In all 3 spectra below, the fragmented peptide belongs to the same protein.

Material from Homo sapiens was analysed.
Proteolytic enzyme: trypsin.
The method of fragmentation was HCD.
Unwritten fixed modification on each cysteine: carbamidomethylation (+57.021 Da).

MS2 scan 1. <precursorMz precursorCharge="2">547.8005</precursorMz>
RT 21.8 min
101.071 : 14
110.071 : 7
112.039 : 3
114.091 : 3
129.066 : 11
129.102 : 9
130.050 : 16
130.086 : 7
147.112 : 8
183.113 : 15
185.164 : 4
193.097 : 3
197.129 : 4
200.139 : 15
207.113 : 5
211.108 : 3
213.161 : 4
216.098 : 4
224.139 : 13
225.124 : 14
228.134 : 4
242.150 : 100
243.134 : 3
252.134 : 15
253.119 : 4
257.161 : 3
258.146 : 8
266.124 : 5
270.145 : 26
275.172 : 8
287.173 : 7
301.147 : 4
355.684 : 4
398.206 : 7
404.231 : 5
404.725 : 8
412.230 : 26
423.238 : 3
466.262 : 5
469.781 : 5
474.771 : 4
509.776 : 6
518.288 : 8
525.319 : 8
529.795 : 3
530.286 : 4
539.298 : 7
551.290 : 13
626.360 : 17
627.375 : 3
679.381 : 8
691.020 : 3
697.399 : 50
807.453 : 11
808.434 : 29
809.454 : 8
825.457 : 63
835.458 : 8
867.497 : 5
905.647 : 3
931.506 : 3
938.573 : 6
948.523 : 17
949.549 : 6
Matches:
  [Acetyl]-NIQATLHQK, 0.99
Annotated peaks: 101.071 imm(Q) | 110.071 imm(H) | 129.066 a1 | 129.102 y1-H2O | 130.086 y1-NH3 | 147.112 y1 | 242.150 a2 | 252.134 b2-H2O | 253.119 b2-NH3 | 257.161 y2-H2O | 258.146 y2-NH3 | 266.124 int(HQ) | 270.145 b2 | 275.172 y2 | 398.206 b3 | 404.231 y7-H2O^2+ | 404.725 y7-NH3^2+ | 412.230 y3 | 423.238 int(ATLH) | 469.781 y8^2+ | 525.319 y4 | 626.360 y5 | 679.381 y6-H2O | 697.399 y6 | 807.453 y7-H2O | 808.434 y7-NH3 | 825.457 y7

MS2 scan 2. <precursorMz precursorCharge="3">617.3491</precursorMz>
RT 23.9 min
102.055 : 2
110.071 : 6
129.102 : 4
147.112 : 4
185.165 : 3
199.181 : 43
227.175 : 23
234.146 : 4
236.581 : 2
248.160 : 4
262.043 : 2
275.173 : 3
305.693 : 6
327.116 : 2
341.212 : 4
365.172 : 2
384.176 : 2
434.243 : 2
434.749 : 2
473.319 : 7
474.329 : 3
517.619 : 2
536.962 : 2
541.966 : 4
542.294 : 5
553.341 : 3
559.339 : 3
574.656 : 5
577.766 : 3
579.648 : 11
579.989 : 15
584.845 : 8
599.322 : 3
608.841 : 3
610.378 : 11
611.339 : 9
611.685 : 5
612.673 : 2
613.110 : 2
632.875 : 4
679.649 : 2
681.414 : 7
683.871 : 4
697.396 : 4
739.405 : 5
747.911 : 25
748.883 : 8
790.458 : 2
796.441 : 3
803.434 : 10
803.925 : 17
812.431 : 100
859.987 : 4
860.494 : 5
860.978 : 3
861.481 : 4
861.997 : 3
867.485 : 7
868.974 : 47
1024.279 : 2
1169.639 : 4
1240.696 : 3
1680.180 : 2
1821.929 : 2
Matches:
  LLETERQLGEAHGRLK, 0.99
Annotated peaks: 102.055 imm(E) | 110.071 imm(H) | 129.102 y1-H2O | 147.112 y1 | 199.181 a2 | 227.175 b2 | 305.693 y5^2+ | 341.212 y6^2+ | 434.243 y8^2+ | 473.319 y4 | 579.648 y15^3+ | 610.378 y5 | 611.339 precursor-H2O^3+ | 681.414 y6 | 697.396 y12^2+ | 739.405 y13-NH3^2+ | 747.911 y13^2+ | 803.434 y14-H2O^2+ | 803.925 y14-NH3^2+ | 812.431 y14^2+ | 867.485 y8 | 868.974 y15^2+

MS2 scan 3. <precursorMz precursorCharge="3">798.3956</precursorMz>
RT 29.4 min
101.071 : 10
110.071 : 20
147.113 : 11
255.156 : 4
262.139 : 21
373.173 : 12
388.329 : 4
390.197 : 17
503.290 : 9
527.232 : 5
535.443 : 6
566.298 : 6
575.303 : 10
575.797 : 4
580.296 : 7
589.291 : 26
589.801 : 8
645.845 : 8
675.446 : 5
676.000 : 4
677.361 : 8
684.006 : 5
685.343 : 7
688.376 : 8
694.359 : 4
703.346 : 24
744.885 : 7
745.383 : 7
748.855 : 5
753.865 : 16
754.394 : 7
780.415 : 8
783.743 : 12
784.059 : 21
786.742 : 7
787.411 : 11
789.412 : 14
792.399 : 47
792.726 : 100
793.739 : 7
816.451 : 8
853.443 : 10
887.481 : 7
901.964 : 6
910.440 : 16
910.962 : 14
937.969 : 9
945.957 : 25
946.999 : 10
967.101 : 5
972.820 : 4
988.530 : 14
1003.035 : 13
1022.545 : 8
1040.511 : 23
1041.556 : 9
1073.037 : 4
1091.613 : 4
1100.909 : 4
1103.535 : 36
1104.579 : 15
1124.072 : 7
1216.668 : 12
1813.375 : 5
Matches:
  [Acetyl]-TAQRADLQNHLDTAQNALQDK, 0.99
Annotated peaks: 101.071 imm(Q) | 110.071 imm(H) | 147.113 y1 | 262.139 y2 | 373.173 y3-NH3 | 390.197 y3 | 589.291 b10^2+ | 703.346 b12^2+ | 753.865 b13^2+ | 792.399 precursor-H2O^3+ | 792.726 precursor-NH3^3+ | 910.440 b16^2+ | 945.957 b17^2+ | 1040.511 b9 | 1103.535 y10

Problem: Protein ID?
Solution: Early endosome antigen 1 (EEA1, Q15075).

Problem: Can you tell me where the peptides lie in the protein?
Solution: NIQATLHQK (334-342), LLETERQLGEAHGRLK (423-438), TAQRADLQNHLDTAQNALQDK (659-679).

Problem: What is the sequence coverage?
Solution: The coverage comes to 46 of 1411 residues, or 3%.